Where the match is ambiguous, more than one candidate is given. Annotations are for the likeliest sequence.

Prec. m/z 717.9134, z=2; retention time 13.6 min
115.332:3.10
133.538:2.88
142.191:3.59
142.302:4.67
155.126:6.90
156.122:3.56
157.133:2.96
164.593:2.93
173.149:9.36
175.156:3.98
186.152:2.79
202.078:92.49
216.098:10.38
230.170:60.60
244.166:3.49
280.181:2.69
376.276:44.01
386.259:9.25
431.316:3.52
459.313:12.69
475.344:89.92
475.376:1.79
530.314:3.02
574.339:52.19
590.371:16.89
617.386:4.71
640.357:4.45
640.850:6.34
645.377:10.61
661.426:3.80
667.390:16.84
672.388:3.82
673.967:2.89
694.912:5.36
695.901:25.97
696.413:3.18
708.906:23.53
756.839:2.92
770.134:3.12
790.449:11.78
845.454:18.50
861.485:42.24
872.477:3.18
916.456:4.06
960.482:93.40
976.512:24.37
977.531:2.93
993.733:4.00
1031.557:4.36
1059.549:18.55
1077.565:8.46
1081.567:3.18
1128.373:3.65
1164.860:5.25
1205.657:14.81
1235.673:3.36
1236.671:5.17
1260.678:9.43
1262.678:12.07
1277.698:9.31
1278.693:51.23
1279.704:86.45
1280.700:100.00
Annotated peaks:
m/z 376.276: y(1) +K(tmt)
m/z 475.344: y(2) +V
m/z 590.371: y(3) +D
m/z 790.449: y(5) +AE
m/z 861.485: y(6) +A
m/z 976.512: y(7) +D
m/z 667.390: y(8)++ +K(tmt)
m/z 459.313: b(2) +TK(tmt)
m/z 574.339: b(3) +D
m/z 645.377: b(4) +A
m/z 845.454: b(6) +AE
m/z 960.482: b(7) +D
m/z 1059.549: b(8) +V
m/z 431.316: a(2)
m/z 1031.557: a(8)
m/z 708.906: prec-H2O++
m/z 230.170: intact tag
Leading candidate: TK(tmt)DAAEDVK(tmt)
Match probability: 0.99
Other candidates: none
PTMs: a TMT 6/10/11-plex tag on K2 and a TMT 6/10/11-plex tag on K9
Theoretical neutral mass: 1433.8132 Da
Error: -0.6 ppm
Bonds covered: 7 of 8
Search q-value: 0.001
Observed mass: 1433.812 Da

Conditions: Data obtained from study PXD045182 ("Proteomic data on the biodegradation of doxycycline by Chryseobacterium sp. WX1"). The biological source of the sample is Chryseobacterium sp. P567. Conditions of this sample: strain: WX1; material: cells; time: 24 h; medium: doxycycline degradation medium. Cleaved with trypsin. Instrument and fragmentation method: Orbitrap Exploris 480, HCD.